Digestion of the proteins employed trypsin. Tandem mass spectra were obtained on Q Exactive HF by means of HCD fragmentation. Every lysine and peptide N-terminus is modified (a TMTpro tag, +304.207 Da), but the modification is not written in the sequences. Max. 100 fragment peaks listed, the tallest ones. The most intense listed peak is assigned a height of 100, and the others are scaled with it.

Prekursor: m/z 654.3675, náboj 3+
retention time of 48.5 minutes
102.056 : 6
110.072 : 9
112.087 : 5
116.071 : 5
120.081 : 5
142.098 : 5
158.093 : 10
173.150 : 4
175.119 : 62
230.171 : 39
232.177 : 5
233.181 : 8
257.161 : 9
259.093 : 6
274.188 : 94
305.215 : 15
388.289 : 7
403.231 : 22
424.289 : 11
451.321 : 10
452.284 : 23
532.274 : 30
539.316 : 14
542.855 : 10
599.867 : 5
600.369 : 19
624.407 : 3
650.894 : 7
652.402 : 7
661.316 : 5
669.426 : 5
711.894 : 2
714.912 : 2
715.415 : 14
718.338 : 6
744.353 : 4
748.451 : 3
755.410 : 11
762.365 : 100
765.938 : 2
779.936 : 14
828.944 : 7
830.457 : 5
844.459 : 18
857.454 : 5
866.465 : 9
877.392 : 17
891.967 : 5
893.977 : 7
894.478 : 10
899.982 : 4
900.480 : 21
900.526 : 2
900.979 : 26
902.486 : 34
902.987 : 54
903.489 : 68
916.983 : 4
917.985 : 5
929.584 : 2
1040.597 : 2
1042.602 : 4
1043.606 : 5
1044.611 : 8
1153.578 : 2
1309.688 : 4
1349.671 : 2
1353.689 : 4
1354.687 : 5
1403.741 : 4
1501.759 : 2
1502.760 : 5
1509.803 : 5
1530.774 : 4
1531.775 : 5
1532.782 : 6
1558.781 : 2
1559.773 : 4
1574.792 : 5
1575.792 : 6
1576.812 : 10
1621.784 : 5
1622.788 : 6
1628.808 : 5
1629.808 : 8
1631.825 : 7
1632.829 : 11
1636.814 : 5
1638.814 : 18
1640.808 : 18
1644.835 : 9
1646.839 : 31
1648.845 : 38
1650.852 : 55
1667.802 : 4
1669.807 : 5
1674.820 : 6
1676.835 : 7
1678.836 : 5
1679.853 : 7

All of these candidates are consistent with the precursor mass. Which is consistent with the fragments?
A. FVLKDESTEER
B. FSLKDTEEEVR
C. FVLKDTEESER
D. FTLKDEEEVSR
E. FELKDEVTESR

B, which is FSLKDTEEEVR. Series b and y, matched ions: 5 for A, 20 for B, 5 for C, 5 for D and 5 for E.

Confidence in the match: 99%
Annotation:
- 175.119: y1+
- 274.188: y2+
- 403.231: y3+
- 532.274: y4+
- 661.316: y5+
- 762.365: y6+
- 877.392: y7+
- 1309.688: y8+
- 711.894: y9++
- 1509.803: y10+
- 755.410: y10++
- 452.284: b1+
- 539.316: b2+
- 652.402: b3+
- 542.855: b4++
- 600.369: b5++
- 650.894: b6++
- 715.415: b7++
- 779.936: b8++
- 844.459: b9++
- 158.093: y1-NH3+
- 257.161: y2-NH3+
- 744.353: y6-H2O+
- 424.289: a1+
- 624.407: a3+
- 259.093: int(EE)
- 748.451: int(SLKD)
- 102.056: imm E
- 112.087: imm R-NH3
- 120.081: imm F
- 305.215: whole tag